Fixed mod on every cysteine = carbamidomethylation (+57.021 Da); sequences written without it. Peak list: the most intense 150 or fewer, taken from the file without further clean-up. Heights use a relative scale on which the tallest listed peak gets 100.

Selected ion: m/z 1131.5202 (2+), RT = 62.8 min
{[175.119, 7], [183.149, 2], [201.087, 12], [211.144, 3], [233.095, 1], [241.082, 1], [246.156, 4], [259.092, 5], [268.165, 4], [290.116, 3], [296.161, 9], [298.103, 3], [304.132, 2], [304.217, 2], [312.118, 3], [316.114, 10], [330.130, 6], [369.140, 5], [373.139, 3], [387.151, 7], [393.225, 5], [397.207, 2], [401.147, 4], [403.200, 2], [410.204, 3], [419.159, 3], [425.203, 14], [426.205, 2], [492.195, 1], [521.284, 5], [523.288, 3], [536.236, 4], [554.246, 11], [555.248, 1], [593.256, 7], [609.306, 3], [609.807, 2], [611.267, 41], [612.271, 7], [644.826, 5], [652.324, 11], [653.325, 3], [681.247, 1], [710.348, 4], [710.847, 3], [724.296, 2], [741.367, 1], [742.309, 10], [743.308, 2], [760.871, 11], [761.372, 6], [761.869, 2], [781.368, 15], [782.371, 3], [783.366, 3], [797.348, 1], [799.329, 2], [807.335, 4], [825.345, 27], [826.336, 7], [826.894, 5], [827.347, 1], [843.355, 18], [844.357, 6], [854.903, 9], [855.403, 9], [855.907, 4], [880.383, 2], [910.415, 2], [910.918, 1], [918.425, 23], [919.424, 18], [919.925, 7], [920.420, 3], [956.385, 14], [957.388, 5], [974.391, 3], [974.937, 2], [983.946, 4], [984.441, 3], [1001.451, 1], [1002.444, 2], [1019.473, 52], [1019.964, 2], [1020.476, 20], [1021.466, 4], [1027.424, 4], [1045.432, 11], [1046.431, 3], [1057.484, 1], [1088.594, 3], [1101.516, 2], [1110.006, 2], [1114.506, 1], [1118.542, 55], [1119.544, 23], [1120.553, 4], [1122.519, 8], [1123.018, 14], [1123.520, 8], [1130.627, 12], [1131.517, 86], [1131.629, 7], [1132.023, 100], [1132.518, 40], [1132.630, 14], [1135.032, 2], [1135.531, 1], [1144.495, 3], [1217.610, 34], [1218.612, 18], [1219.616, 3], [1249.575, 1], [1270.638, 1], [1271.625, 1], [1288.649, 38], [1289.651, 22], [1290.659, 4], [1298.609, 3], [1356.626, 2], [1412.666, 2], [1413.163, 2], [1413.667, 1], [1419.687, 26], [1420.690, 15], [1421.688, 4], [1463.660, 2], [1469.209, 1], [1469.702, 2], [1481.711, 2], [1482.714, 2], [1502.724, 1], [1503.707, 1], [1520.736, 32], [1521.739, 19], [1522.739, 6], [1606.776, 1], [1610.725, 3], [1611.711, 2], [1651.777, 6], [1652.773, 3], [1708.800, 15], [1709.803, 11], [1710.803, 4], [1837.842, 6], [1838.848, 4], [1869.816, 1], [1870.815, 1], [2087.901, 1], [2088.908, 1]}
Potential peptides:
- [-17.0265]-QLAEEGMTMAVVTHEMQFAR [firm]
Molecular formula: C96H152N26O31S3
Calculated mass: 2261.0279 Da
Matched intensity: 90%
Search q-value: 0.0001
Species: Synechocystis sp.
Order not shown by the fragments: Q1-A3
Peak annotations: 1132.023 p 2+ isotope, 1131.517 p 2+, 1118.542 y9, 1019.473 y8, 611.267 b6, 1132.518 p 2+ 2nd isotope, 1288.649 y11, 1217.610 y10, 1520.736 y13, 825.345 b8-H2O, 1419.687 y12, 1119.544 y9 isotope, 918.425 y7, 1289.651 y11 isotope, 1020.476 y8 isotope, 1521.739 y13 isotope, 843.355 b8, 919.424 y7 isotope, 1218.612 y10 isotope, 781.368 y6, 1708.800 y15, 1420.690 y12 isotope, 425.203 b4, 956.385 b9-H2O, 1123.018 p-NH3 2+, 201.087 int(AE), 652.324 y5, 1045.432 b10, 554.246 b5, 760.871 y13 2+, 1709.803 y15 isotope, 316.114 int(EEG), 742.309 b7, 854.903 y15 2+, 296.161 b3, 855.403 y15 2+ isotope, 1122.519 p-H2O 2+, 1123.520 p-NH3 2+ isotope, 612.271 b6 isotope, 175.119 y1, 387.151 int(AEEG), 593.256 b6-H2O, 826.336 b8-NH3, 330.130 int(AEE), 1651.777 y14, 844.357 b8 isotope, 761.372 y13 2+ isotope, 1522.739 y13 2nd isotope, 1837.842 y16, 521.284 y4, 259.092 int(EE), 644.826 y11 2+, 957.388 b9-H2O isotope, 393.225 y3, 536.236 b5-H2O, 710.348 y12 2+, 268.165 a3, 983.946 y17 2+, 1421.688 y12 2nd isotope, 1290.659 y11 2nd isotope, 246.156 y2, 1710.803 y15 2nd isotope, 1120.553 y9 2nd isotope, 1838.848 y16 isotope, 855.907 y15 2+ 2nd isotope, 1027.424 b10-H2O, 1610.725 b15, 782.371 y6 isotope, 1219.616 y10 2nd isotope, 1652.773 y14 isotope, 1046.431 b10 isotope, 984.441 y17 2+ isotope, 653.325 y5 isotope, 920.420 y7 2nd isotope, 298.103 int(EEG-H2O), 419.159 int(EGMT), 1144.495 b11, 609.306 y10 2+, 312.118 int(AEE-H2O), 974.391 b9, 710.847 y12 2+ isotope, 290.116 int(GMT), 724.296 b7-H2O, 743.308 b7 isotope, 397.207 a4, 426.205 b4 isotope, 910.415 y16-H2O 2+, 1101.516 y9-NH3, 609.807 y10 2+ isotope, 974.937 y17-H2O 2+, 1002.444 y8-NH3, 1463.660 b14-H2O, 403.200 int(TMAV), 761.869 y13 2+ 2nd isotope, 304.132 int(TMA), 1270.638 y11-H2O, 241.082 int(EE-H2O), 797.348 b15-NH3 2+, 1502.724 y13-H2O, 1869.816 b17, 233.095 int(MT), 555.248 b5 isotope, 910.918 y16-H2O 2+ isotope, 827.347 b8-NH3 isotope, 1870.815 b17 isotope, 1271.625 y11-NH3, 1503.707 y13-NH3

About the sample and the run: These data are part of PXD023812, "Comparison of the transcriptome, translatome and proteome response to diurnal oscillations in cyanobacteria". The sample analysed here came from Synechocystis sp. PCC 6803 substr. GT-I. Conditions of this sample: strain: PCC 6803 substrain GT-I; material: cells; medium: BG-11; setting: turbidostat photobioreactor, artificial day-night light regime, 7% CO2. Proteolytic enzyme: trypsin. Recorded with HCD fragmentation (instrument: Q Exactive HF).